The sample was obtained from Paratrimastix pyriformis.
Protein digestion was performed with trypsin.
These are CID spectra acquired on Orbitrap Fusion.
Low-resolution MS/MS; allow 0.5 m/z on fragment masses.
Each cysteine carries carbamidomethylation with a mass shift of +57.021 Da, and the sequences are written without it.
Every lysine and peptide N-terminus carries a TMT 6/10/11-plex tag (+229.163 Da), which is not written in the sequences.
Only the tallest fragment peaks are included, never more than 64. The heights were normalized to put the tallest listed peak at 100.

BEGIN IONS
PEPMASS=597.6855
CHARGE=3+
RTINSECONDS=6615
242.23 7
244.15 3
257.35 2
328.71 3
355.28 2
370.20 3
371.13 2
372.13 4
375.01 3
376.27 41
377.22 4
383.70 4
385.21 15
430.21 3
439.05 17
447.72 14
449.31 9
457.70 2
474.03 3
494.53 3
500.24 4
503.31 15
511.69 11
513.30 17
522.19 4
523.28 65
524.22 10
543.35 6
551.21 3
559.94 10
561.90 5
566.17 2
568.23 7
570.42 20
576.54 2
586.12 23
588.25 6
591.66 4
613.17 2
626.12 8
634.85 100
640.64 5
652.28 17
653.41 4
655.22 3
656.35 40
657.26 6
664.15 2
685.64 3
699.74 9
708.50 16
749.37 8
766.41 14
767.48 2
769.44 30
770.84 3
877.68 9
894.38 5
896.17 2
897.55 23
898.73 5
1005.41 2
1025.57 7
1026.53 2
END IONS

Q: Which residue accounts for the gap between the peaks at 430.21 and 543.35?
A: gap=113.14; residue=leucine or isoleucine (L/I); residue mass=113.08

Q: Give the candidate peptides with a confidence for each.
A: AELILQQNEFK - 0.99

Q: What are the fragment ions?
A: 376.27: y1; 377.22: y1 iso1; 383.70: y4^2; 385.21: b5^2; 430.21: b2; 447.72: y5^2; 449.31: b6^2; 511.69: y6^2; 513.30: b7^2; 523.28: y2; 524.22: y2 iso1; 543.35: b3; 568.23: y7^2; 570.42: b8^2; 634.85: b9^2; 652.28: y3; 653.41: y3 iso1; 656.35: b4; 657.26: b4 iso1; 708.50: b10^2; 749.37: y4-17; 766.41: y4; 767.48: y4 iso1; 769.44: b5; 894.38: y5; 897.55: b6; 898.73: b6 iso1; 1025.57: b7; 1026.53: b7 iso1